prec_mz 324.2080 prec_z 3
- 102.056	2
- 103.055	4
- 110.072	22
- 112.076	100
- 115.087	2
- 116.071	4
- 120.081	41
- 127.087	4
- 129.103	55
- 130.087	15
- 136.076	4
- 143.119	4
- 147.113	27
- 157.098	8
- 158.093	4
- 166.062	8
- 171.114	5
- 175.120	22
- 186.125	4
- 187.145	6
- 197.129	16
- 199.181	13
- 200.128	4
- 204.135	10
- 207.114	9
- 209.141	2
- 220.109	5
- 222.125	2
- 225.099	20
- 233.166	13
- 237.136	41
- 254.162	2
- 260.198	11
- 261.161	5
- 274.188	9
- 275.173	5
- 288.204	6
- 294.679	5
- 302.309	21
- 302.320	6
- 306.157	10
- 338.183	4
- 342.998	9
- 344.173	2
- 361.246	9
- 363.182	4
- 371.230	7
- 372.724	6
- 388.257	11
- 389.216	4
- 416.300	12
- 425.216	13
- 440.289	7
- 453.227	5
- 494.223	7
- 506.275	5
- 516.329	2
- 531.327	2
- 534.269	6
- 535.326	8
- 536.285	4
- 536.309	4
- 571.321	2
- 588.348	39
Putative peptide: IIGVGDKIR
Confidence: very strong
Could also be: none close
PTMs: none | Molecular formula: C43H79N13O12 | Error: +5.2 ppm | Share of listed intensity explained: 16% | Cleavages seen: 6 of 8 | Organism: Bos taurus | Residues whose order the peaks leave open: G3-V4
Ion assignments: 175.120 y1, 288.204 y2, 416.300 y3, 531.327 y4, 588.348 y5, 294.679 y5^2, 372.724 y7^2, 440.289 b5, 158.093 y1-NH3, 571.321 y5-NH3, 199.181 a2

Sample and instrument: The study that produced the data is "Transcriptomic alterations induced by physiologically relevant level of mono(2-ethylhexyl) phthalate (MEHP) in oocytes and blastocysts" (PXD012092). Organism: Bos taurus. Pooled oocytes lysed in 8 M urea, reduced, alkylated, trypsin digested, desalted on Oasis HLB; nanoAcquity UPLC with a T3 HSS C18 column and a 155 min gradient; Q Exactive HF, DDA Top20. Experimental condition: material: in vitro matured oocytes (pool of 200). The protease used was trypsin.